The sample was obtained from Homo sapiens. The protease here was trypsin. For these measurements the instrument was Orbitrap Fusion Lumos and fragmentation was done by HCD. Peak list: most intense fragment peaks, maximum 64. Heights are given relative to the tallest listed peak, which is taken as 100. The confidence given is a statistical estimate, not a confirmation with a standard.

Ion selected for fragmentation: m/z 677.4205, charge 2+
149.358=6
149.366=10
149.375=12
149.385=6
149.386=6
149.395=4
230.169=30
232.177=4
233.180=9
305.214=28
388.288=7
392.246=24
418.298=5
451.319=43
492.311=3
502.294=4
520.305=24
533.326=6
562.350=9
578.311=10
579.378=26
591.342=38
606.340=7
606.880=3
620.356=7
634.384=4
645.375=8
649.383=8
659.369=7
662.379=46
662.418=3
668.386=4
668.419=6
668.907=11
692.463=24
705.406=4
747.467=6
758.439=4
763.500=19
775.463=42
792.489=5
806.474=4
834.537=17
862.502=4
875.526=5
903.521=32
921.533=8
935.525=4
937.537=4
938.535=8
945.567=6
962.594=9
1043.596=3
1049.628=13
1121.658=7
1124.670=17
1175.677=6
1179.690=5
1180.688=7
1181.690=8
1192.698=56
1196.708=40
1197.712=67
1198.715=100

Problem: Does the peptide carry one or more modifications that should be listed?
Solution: Yes. The peptide carries the following: a TMTpro tag on the N-terminus and a TMTpro tag on K7.

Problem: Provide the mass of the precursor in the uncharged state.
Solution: The calculation (m/z − 1.00728) × 2 returns 1352.826 Da.

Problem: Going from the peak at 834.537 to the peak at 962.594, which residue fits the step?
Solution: Delta = 128.057; match: glutamine (Q) (residue mass 128.059).

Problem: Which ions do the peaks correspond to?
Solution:
305.214  cleaved tag
392.246  b1+
451.319  y1+
492.311  a2+
502.294  b2-H2O+
520.305  b2+
562.350  y2-NH3+
579.378  y2+
591.342  b3+
634.384  a4+
662.379  b4+
668.419  precursor-H2O++
668.907  precursor-NH3++
692.463  y3+
747.467  a5+
758.439  b5-NH3+
763.500  y4+
775.463  b5+
834.537  y5+
875.526  a6+
903.521  b6+
945.567  y6-NH3+
962.594  y6+

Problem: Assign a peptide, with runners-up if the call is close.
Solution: [TMTpro]-SQAALQK[TMTpro] (firm)